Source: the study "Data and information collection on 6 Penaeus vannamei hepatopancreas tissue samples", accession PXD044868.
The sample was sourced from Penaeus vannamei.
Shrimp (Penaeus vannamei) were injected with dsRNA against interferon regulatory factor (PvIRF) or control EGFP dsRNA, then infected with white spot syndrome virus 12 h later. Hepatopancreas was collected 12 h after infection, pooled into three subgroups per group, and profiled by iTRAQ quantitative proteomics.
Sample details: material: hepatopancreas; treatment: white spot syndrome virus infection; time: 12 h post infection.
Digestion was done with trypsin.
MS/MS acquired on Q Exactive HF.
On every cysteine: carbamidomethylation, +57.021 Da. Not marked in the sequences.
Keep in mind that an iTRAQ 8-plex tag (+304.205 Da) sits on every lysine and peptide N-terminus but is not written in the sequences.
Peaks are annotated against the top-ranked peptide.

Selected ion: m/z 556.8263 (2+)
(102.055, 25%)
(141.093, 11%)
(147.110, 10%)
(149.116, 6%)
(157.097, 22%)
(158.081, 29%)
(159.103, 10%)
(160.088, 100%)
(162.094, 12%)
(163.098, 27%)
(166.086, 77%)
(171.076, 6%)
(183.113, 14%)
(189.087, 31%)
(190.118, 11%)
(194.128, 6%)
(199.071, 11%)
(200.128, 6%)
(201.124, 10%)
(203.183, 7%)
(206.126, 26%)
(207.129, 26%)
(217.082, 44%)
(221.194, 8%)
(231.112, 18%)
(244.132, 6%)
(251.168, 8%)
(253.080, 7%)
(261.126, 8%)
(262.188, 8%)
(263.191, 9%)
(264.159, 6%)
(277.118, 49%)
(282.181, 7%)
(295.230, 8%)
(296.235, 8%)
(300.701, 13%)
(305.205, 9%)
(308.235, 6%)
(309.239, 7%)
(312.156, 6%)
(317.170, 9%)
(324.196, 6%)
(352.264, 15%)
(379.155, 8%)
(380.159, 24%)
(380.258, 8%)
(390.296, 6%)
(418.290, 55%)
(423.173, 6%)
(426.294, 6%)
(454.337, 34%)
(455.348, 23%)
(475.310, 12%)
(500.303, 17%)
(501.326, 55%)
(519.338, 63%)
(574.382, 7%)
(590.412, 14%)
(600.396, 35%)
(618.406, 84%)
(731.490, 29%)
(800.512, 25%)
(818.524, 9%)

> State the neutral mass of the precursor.
A neutral mass of 1111.638 Da follows from (m/z − 1.00728) × 2.

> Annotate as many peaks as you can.
y1: 166.09
b1: 418.29
b2: 519.34
b3: 618.41
b4: 731.49
b5: 818.52
y2-H2O: 277.12
b2-H2O: 501.33
b3-H2O: 600.40
b5-H2O: 800.51
a1: 390.30
a3: 590.41
immonium E: 102.06

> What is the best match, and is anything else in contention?
LTVLSEF
Confidence: secure
Runners-up: none in contention

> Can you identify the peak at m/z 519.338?
The peak at m/z 519.338 is the ion b2, which here means the first 2 residues (LT), charge 1+.